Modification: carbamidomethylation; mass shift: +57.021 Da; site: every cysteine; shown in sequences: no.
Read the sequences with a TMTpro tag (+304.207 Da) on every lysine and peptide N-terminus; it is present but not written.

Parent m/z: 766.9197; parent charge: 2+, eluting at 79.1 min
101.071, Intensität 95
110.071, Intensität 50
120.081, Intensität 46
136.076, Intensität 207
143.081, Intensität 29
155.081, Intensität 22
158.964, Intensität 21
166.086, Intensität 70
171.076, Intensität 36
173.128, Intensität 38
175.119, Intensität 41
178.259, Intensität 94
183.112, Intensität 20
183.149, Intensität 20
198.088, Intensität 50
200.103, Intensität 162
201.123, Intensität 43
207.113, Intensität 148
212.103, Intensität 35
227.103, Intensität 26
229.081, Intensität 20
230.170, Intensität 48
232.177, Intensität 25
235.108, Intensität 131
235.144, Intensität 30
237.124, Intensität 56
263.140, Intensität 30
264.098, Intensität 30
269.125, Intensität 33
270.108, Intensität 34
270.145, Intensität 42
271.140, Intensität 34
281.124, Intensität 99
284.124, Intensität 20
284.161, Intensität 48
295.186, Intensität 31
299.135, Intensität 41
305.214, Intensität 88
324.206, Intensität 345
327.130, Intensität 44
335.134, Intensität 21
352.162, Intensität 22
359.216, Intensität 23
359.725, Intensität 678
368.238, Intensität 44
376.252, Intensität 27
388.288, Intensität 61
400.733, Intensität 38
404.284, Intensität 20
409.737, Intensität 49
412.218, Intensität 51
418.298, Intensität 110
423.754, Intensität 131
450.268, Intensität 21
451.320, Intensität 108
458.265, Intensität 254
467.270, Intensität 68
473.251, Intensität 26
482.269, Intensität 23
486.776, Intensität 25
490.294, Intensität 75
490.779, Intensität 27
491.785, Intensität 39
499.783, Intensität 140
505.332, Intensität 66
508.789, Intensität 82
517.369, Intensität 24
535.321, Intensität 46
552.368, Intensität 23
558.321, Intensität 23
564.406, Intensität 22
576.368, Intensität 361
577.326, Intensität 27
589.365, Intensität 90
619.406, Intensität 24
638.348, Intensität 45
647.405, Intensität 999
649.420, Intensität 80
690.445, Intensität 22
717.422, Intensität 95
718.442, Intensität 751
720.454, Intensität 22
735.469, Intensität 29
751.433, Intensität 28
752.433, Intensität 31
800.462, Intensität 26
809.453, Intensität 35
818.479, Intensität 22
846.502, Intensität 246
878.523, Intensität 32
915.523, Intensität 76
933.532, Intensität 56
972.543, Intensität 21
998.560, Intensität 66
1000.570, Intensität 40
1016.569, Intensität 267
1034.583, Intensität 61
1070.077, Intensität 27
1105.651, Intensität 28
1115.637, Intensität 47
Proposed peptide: LSAAAQSTVYAF
Estimated probability: 99%
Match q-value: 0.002
Species: Mus musculus
Order not shown by the fragments: V9-Y10
Ions assigned:
b4	647.405
b5	718.442
b3	576.368
b8-H2O	1016.569
b6	846.502
immonium Y	136.076
internal AQ	200.103
internal YA-CO	207.113
internal YA	235.108
b1	418.298
immonium Q	101.071
cleaved tag	305.214
b7-H2O	915.523
y1	166.086
b2	505.332
b8	1034.583
b7	933.532
y2	237.124
b9-H2O	1115.637
immonium F	120.081
internal TV	201.123
internal TV-CO	173.128
internal AAQ	271.140
internal VY	263.140
internal VY-CO	235.144
internal AA	143.081
a4	619.406
a5	690.445
internal TV-H2O	183.112

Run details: The sample analysed here came from Mus musculus. Conditions of this sample: material: heart. Digestion enzyme: trypsin. Acquisition details: instrument Orbitrap Fusion Lumos, fragmentation HCD.